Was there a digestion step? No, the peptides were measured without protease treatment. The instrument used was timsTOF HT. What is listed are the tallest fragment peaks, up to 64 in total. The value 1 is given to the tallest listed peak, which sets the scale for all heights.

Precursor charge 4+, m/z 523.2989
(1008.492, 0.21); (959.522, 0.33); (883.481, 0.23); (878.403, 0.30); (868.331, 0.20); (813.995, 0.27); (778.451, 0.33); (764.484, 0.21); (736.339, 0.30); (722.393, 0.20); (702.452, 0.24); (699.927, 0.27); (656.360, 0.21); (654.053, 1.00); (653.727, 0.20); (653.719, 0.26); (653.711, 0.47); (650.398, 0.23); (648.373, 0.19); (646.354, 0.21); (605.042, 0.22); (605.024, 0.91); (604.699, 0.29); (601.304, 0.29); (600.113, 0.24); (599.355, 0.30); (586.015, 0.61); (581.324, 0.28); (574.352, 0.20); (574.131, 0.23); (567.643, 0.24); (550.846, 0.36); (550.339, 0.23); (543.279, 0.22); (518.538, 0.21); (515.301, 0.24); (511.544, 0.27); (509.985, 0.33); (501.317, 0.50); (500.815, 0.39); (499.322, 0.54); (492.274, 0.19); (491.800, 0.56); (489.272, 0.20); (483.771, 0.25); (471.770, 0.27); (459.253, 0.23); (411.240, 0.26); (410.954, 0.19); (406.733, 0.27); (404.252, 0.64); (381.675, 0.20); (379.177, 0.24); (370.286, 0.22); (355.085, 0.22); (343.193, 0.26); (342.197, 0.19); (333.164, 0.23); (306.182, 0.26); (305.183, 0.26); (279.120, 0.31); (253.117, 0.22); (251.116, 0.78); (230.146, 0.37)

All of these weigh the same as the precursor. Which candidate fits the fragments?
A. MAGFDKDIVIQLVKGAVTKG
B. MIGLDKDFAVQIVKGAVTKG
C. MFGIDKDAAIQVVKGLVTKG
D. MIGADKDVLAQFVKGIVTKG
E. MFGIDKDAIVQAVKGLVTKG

Choice E (MFGIDKDAIVQAVKGLVTKG). Matched b and y ions per candidate: 5 for A, 5 for B, 9 for C, 5 for D and 11 for E.

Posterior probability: 99%
What each peak is: 251.116: a(2), 404.252: y(4), 491.800: y(10)-18^2, 499.322: y(5)-18, 653.711: y(19)^3, 500.815: y(10)^2, 279.120: b(2), 878.403: b(8), 601.304: b(11)-17^2, 604.699: y(18)^3, 699.927: y(14)^2, 305.183: y(3), 702.452: y(7), 550.339: y(11)^2, 574.352: y(6)